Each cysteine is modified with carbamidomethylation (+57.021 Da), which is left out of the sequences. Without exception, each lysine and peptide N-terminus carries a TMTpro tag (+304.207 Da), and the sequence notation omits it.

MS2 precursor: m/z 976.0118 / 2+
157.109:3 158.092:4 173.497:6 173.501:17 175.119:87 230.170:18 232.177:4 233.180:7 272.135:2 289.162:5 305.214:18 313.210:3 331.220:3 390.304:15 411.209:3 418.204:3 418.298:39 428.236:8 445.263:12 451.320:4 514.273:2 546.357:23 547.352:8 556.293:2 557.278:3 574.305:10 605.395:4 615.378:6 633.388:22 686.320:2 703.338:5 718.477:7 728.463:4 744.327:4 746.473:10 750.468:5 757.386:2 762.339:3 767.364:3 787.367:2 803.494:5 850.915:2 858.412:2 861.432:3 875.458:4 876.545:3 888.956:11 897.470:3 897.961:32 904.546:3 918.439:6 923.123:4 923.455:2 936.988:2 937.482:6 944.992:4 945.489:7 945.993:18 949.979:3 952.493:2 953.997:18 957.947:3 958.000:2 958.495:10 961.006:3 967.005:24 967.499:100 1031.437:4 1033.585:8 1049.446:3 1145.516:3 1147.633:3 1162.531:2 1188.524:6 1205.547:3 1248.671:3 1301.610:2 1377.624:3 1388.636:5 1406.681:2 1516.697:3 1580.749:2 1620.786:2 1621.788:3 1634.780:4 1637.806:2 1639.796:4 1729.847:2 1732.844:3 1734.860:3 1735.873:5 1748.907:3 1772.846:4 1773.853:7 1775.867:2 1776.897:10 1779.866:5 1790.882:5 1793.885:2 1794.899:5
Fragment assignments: 175.119 = y1, 331.220 = y2, 445.263 = y3, 574.305 = y4, 918.439 = y7, 1205.547 = y10, 767.364 = y13(2+), 418.298 = b1, 546.357 = b2, 633.388 = b3, 746.473 = b4, 803.494 = b5, 904.546 = b6, 1033.585 = b7, 1147.633 = b8, 1248.671 = b9, 1776.897 = b13, 888.956 = b13(2+), 157.109 = y1-H2O, 158.092 = y1-NH3, 313.210 = y2-H2O, 428.236 = y3-NH3, 556.293 = y4-H2O, 557.278 = y4-NH3, 686.320 = y5-NH3, 787.367 = y6-NH3, 1188.524 = y10-NH3, 1301.610 = y11-NH3, 1388.636 = y12-NH3, 1516.697 = y13-NH3, 615.378 = b3-H2O, 728.463 = b4-H2O, 390.304 = a1, 605.395 = a3, 718.477 = a4, 876.545 = a6, 1748.907 = a13, 967.005 = precursor-H2O(2+), 967.499 = precursor-NH3(2+), 305.214 = intact tag
Call: LQSIGTENTEENRR [0.99]
Mods: only the fixed ones | Calculated monoisotopic mass: 1950.0091 Da | Precursor mass error: -0.0 ppm | Explained intensity: 62% | Backbone bonds with an ion: 13 of 13 | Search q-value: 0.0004 | Neutral mass: 1950.009 Da

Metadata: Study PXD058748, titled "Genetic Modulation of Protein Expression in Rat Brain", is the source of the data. Species: Rattus norvegicus. Proteins were proteolysed with trypsin. Spectra were recorded on Orbitrap Fusion using HCD fragmentation.